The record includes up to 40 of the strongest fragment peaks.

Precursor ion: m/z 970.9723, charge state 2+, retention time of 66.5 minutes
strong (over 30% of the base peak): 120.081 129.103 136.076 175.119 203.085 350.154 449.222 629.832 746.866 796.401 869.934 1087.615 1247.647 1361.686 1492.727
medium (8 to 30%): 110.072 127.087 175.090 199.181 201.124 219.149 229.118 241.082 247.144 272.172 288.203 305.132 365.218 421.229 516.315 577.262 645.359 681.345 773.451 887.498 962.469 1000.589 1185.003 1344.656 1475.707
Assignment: AMFVMNC(+57.02)SINKEEVLR
Certainty: very high, 99%
Modified residues: carbamidomethylation on C7
Elemental formula: C82H137N23O25S3
Bond coverage: 13 of 15
Source protein: E2F-associated phosphoprotein (EAPP, Q56P03)
Location: 204-219
Taxon: Homo sapiens
Precursor neutral mass: 1939.930 Da
Peak assignments:
| m/z | ion |
|---|---|
| 120.081 | F immonium |
| 175.090 | a2 |
| 175.119 | y1 |
| 201.124 | SI internal |
| 203.085 | b2 |
| 219.149 | FV-CO internal |
| 229.118 | EV internal |
| 247.144 | FV internal |
| 288.203 | y2 |
| 350.154 | b3 |
| 421.229 | a4 |
| 449.222 | b4 |
| 516.315 | y4 |
| 645.359 | y5 |
| 681.345 | y11 2+ |
| 746.866 | y12 2+ |
| 773.451 | y6 |
| 796.401 | y13 2+ |
| 869.934 | y14 2+ |
| 887.498 | y7 |
| 962.469 | prec-NH3 2+ |
| 1000.589 | y8 |
| 1087.615 | y9 |
| 1247.647 | y10 |
| 1344.656 | y11-NH3 |
| 1361.686 | y11 |
| 1475.707 | y12-NH3 |
| 1492.727 | y12 |

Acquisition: The biological material was derived from Homo sapiens. The peptides result from digestion with trypsin. For these spectra the fragmentation method was HCD.